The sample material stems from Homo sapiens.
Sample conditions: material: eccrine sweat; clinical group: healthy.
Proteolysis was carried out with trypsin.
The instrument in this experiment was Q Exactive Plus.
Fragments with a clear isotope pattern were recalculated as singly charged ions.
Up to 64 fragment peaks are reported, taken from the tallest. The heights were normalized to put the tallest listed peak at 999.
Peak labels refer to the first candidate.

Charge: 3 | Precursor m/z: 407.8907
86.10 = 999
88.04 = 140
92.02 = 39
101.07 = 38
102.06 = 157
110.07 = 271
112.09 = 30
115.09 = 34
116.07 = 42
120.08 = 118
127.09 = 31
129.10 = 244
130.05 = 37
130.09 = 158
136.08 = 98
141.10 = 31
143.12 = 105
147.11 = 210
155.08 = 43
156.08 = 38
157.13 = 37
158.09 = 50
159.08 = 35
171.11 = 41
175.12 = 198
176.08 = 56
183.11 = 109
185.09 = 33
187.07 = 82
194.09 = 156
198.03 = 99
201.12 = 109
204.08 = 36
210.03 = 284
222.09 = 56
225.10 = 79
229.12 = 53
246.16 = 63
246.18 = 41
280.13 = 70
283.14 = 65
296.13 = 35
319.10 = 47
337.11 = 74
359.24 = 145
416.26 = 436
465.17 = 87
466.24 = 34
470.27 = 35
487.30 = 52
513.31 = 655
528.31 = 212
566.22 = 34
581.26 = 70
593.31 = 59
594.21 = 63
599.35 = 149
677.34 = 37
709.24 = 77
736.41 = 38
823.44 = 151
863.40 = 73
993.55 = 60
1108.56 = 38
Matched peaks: y1 147.11 | y2 246.18 | y5 528.31 | y6 599.35 | y7 736.41 | y8 823.44 | y10 993.55 | b2 229.12 | y1-H2O 129.10 | y1-NH3 130.09 | a2 201.12 | int. APN 283.14 | int. SHA 296.13 | Imm-L/I 86.10 | Imm-D 88.04 | Imm-H 110.07
Best match: LDGISHAPNAVK - 99%
Modifications: none; Monoisotopic mass: 1220.6513 Da; Precursor mass error: -0.9 ppm; Bonds covered: 7 of 11; Order not shown by the fragments: L1-D2, G3-I4, P8-A10